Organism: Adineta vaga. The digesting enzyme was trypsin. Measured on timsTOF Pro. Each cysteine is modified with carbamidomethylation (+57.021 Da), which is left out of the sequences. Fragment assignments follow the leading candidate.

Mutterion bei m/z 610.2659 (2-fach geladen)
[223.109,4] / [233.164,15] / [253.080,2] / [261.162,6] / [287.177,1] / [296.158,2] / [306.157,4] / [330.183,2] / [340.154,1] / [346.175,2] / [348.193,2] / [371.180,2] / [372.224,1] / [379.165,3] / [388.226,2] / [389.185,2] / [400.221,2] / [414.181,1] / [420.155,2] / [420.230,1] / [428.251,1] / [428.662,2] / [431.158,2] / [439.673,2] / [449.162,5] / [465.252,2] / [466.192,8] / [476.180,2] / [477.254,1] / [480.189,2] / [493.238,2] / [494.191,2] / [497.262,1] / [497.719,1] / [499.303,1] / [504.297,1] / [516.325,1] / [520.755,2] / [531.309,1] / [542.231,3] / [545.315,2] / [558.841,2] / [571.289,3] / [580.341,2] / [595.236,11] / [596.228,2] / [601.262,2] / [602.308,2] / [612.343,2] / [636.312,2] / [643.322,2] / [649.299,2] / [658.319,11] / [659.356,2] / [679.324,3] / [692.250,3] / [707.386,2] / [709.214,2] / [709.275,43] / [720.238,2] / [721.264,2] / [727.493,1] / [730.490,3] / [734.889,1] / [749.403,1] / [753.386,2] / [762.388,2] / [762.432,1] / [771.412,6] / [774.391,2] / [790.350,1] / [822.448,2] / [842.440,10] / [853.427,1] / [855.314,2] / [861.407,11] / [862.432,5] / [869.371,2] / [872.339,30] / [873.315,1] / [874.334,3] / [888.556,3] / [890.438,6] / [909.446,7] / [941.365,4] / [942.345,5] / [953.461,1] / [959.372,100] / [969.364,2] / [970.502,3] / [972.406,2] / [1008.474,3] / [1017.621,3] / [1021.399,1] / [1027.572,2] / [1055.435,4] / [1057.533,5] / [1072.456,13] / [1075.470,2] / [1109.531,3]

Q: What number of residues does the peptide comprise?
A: 9 residues in total.

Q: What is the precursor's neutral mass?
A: Neutral mass = 2 × (m/z − 1.00728) = 1218.517 Da.

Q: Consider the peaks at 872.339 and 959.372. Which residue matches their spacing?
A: The observed gap, 87.033, agrees with the residue mass of serine (S), 87.032.

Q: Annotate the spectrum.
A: 306.157 [y2 +MR], 466.192 [y3 +C], 595.236 [y4 +E], 709.275 [y5 +N], 872.339 [y6 +Y], 959.372 [y7 +S], 480.189 [y7^2+], 1072.456 [y8 +L], 261.162 [b2 +FL], 348.193 [b3 +S], 449.162 [y3-NH3], 692.250 [y5-NH3], 855.314 [y6-NH3], 941.365 [y7-H2O], 942.345 [y7-NH3], 1055.435 [y8-NH3], 330.183 [b3-H2O], 493.238 [b4-H2O], 233.164 [a2], 601.262 [precursor-H2O^2+], 494.191 [int. SYNE]

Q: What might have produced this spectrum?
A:
- FLSYNECMR (secure, 99%)

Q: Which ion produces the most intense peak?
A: The peak at m/z 959.372 comes from y7, that is, the last 7 residues (SYNECMR), charge 1+.